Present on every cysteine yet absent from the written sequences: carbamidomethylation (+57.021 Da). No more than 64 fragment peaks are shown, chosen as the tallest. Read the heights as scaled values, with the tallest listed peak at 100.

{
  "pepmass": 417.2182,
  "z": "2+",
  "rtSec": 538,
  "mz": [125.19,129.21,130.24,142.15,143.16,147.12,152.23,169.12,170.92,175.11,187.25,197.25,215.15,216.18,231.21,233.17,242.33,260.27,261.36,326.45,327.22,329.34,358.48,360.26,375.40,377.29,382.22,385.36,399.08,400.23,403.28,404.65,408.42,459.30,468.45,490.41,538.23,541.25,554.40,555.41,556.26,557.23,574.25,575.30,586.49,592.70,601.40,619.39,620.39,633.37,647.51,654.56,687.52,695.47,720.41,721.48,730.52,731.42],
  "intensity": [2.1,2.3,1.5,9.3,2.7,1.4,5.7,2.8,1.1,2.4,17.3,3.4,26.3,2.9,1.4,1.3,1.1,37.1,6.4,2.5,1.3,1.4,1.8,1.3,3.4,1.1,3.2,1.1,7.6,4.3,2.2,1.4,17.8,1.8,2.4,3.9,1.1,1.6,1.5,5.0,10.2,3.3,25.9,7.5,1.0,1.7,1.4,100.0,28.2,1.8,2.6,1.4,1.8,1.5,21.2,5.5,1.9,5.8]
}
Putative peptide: LTEDDLK
Confidence: 0.99
Modifications: none
Theoretical neutral mass: 832.4178 Da
Share of listed intensity explained: 75%
Bonds covered: 5 of 6
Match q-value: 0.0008
Order not fixed by the main ion series: L6-K7
Fragment ions:
260.27 → y2
375.40 → y3
490.41 → y4
619.39 → y5
720.41 → y6
215.15 → b2
574.25 → b5
129.21 → y1-H2O
197.25 → b2-H2O
556.26 → b5-H2O
187.25 → a2
408.42 → p-H2O 2+
557.23 → b5-H2O iso1
575.30 → b5 iso1
620.39 → y5 iso1
721.48 → y6 iso1

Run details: In terms of species, the sample is from Bombyx mori. The proteins had been digested by trypsin. MS/MS on LTQ Orbitrap Velos, fragmentation by CID. MS2 resolution: low (0.5 m/z tolerance).